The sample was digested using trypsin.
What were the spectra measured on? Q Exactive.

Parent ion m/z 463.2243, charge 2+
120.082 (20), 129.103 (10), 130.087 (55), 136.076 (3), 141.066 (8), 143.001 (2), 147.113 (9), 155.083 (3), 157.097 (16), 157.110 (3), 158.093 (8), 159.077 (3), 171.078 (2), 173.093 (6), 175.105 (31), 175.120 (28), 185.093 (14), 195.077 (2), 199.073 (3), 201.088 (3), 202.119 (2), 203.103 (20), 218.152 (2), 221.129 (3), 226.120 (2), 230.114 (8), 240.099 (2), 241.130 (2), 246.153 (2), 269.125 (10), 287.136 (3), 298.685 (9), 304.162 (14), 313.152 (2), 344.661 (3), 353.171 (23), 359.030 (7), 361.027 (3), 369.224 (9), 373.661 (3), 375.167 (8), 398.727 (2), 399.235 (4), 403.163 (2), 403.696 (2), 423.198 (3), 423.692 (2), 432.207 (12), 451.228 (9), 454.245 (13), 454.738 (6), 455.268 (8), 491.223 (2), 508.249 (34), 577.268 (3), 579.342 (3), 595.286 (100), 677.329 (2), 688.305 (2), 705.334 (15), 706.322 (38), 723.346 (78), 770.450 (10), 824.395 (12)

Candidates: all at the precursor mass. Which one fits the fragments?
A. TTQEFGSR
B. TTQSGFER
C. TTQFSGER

The peptide is TTQSGFER (B).

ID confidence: 0.99
Explained peaks: 175.12 y1, 304.16 y2, 451.23 y3, 508.25 y4, 595.29 y5, 723.35 y6, 824.40 y7, 203.10 b2, 157.11 y1-H2O, 158.09 y1-NH3, 287.14 y2-NH3, 491.22 y4-NH3, 577.27 y5-H2O, 705.33 y6-H2O, 706.32 y6-NH3, 353.17 y6-H2O 2+, 403.70 y7-H2O 2+, 185.09 b2-H2O, 313.15 b3-H2O, 175.11 a2, 202.12 internal-TQ-CO, 230.11 internal-TQ, 120.08 immonium F